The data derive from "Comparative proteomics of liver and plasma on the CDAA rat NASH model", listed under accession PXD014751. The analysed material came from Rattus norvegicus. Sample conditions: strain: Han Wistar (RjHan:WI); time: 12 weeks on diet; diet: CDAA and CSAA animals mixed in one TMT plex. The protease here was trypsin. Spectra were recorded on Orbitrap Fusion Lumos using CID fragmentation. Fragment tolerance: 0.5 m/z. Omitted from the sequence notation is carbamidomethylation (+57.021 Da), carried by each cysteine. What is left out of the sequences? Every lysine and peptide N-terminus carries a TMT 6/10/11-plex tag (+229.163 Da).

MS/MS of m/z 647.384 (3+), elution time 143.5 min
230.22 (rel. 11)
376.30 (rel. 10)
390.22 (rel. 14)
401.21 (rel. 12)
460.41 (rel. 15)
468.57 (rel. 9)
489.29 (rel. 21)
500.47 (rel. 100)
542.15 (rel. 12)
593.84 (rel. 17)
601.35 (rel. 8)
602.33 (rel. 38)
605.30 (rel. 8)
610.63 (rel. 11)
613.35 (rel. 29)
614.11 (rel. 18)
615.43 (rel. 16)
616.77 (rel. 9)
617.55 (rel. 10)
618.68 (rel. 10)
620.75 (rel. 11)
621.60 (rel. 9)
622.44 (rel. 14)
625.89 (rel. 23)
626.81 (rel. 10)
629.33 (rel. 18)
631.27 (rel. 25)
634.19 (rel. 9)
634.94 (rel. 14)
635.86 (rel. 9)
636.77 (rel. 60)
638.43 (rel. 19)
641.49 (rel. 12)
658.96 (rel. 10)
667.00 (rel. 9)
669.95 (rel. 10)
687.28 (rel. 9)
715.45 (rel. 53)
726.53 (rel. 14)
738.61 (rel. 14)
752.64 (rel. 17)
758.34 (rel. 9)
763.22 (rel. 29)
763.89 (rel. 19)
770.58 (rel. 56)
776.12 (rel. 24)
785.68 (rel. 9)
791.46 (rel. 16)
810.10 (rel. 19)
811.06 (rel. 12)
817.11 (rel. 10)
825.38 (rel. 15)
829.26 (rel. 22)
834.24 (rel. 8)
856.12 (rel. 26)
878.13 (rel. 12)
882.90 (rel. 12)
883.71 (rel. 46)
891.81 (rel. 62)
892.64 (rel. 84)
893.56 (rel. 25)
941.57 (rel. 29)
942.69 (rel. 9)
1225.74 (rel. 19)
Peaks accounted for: 401.21 -> y3 +PER; 500.47 -> y6²⁺ +IQK; 1225.74 -> y8 +PE; 613.35 -> y8²⁺; 669.95 -> y9²⁺ +L; 726.53 -> y10²⁺ +I; 776.12 -> y11²⁺ +V; 390.22 -> b1 +C; 489.29 -> b2 +V; 602.33 -> b3 +I; 715.45 -> b4 +L; 941.57 -> b6 +PE; 770.58 -> b9²⁺ +IQK; 883.71 -> b11²⁺ +PE; 810.10 -> b10-H2O²⁺; 641.49 -> p-H2O³⁺; 942.69 -> b6 isotope
Interpretation: CVILPEIQKPER, probability 0.99
Modified residues: only the fixed ones
Chemical formula: C81[13C]8H152N20[15N]2O23S
Calculated mass: 1939.1330 Da
Intensity explained: 38%
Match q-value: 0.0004
Protein: Protein transport protein Sec61 subunit alpha isoform 1 (Sec61a1, P61621)
Organism: Rattus norvegicus
Order not shown by the fragments: P5-E6, I7-K9, P10-E11